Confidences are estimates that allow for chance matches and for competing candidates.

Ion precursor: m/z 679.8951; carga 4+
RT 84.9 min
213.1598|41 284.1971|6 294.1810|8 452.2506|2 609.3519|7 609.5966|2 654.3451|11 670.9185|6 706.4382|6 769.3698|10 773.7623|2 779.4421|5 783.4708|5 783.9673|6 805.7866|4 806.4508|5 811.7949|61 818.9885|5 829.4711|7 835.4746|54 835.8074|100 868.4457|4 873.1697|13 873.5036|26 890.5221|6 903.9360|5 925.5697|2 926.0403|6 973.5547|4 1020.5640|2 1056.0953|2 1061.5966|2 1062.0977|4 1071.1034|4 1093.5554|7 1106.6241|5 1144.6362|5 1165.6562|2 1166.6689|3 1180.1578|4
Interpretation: VLAPYARPIFLRLLPQVDTTGTFK (strong, 90%)
Formula: C129H206N32O32
Theoretical neutral mass: 2715.5476 Da
Share of listed intensity explained: 76%
Taxon: Homo sapiens
Measured neutral mass: 2715.551 Da
Fragment assignments: b2 = 213.1598 | b3 = 284.1971 | y2 = 294.1810 | y4 = 452.2506 | y6 = 654.3451 | y7 = 769.3698 | y20^3+ = 779.4421 | y21^3+ = 811.7949 | y22^3+ = 835.4746 | y22^3+ M+1 = 835.8074 | y8 = 868.4457 | y23^3+ = 873.1697 | y23^3+ M+1 = 873.5036 | y17^2+ = 973.5547 | y10 = 1093.5554

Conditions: Species sampled: Homo sapiens. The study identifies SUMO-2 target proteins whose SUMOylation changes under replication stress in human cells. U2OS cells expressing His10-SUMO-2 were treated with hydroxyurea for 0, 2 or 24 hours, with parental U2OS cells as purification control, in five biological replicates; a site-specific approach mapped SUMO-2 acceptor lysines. Experimental condition: strain: U2OS; treatment: untreated; time: 0 h; extract: His10-SUMO-2 conjugate purification (denaturing). Enzyme used for proteolysis: trypsin. Fragmentation: HCD.